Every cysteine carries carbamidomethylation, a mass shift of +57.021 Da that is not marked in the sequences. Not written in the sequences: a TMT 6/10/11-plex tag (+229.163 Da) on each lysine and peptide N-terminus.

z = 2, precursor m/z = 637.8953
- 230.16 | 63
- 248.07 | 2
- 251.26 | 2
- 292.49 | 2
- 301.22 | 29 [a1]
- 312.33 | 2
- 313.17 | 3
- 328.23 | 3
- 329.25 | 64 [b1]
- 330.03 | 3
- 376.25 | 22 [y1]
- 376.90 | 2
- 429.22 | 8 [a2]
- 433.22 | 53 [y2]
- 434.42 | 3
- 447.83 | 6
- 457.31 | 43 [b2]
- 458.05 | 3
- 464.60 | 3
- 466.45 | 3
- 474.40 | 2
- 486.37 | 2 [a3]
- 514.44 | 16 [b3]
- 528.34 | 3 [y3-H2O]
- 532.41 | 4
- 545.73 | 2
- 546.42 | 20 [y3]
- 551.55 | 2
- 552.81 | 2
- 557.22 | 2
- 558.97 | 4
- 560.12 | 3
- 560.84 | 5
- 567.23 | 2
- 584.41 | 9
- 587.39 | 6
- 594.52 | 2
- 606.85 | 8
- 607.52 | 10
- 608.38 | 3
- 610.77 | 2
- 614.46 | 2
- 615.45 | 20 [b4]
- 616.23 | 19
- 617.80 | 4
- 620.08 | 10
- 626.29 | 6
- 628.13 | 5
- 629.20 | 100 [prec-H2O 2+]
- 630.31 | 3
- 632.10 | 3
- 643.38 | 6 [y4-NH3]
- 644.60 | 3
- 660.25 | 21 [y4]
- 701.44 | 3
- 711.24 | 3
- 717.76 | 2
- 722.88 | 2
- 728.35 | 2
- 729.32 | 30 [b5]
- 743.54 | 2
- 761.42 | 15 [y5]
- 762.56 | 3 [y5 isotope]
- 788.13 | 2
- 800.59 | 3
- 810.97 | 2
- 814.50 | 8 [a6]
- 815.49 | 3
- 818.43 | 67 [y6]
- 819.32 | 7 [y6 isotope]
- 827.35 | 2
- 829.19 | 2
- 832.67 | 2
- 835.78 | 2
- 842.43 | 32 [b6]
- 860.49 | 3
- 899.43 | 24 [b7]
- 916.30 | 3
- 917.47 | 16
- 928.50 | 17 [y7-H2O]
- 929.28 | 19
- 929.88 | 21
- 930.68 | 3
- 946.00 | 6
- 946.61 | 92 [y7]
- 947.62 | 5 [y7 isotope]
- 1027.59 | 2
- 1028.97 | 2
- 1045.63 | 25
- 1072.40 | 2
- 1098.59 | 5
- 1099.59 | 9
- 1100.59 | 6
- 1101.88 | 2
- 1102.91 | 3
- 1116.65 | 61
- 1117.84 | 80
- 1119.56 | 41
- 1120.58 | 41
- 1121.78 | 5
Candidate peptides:
* VQGTNLGK, probability 99%
PTMs: only the fixed ones; Molecular formula: C50[13C]8H101N13[15N]2O16; Mass error: +0.1 ppm; Bond coverage: 7 of 7; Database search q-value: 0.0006; Precursor neutral mass: 1273.776 Da

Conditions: Organisms in this study: Homo sapiens and Mus musculus. Digestion protease: trypsin. The spectra were recorded with CID fragmentation. Fragment masses are of low resolution, good to about 0.5 m/z.